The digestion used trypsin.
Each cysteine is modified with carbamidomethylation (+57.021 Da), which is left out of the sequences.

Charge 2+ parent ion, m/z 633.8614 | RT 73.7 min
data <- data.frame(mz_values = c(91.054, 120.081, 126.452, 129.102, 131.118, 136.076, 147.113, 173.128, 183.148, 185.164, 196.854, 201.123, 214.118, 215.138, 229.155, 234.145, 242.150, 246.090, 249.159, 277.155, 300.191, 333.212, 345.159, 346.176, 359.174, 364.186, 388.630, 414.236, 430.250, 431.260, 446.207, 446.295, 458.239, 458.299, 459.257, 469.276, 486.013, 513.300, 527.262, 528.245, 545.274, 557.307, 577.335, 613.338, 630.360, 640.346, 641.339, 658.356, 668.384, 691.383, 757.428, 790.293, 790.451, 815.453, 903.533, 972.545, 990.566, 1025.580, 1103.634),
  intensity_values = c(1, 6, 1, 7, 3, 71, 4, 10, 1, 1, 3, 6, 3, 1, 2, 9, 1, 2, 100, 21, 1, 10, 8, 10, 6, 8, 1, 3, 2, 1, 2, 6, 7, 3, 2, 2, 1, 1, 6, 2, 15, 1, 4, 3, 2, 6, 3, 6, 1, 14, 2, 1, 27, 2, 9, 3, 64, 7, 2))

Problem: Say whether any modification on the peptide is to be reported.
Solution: Modifications to report: none.

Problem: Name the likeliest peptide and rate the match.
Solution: {"YISIVNMIVSK": 0.99}

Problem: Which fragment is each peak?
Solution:
| m/z | ion |
|---|---|
| 129.102 | y1-H2O |
| 136.076 | Imm-Y |
| 147.113 | y1 |
| 173.128 | int. IS-CO |
| 201.123 | int. IS |
| 214.118 | int. VN |
| 234.145 | y2 |
| 246.090 | int. NM |
| 249.159 | a2 |
| 277.155 | b2 |
| 300.191 | int. SIV |
| 333.212 | y3 |
| 345.159 | int. VNM |
| 346.176 | b3-H2O |
| 359.174 | int. NMI |
| 364.186 | b3 |
| 414.236 | int. SIVN |
| 446.295 | y4 |
| 459.257 | b4-H2O |
| 577.335 | y5 |
| 691.383 | y6 |
| 790.451 | y7 |
| 903.533 | y8 |
| 972.545 | y9-H2O |
| 990.566 | y9 |
| 1103.634 | y10 |

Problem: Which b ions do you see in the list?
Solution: b2 and b3.

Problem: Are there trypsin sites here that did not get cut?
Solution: Count: 0.

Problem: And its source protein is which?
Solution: DNA replication licensing factor MCM6 (SMACR_07160, A0A8S8ZTQ8), residues 865 to 875.

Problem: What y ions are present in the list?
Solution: y1, y2, y3, y4, y5, y6, y7, y8, y9 and y10.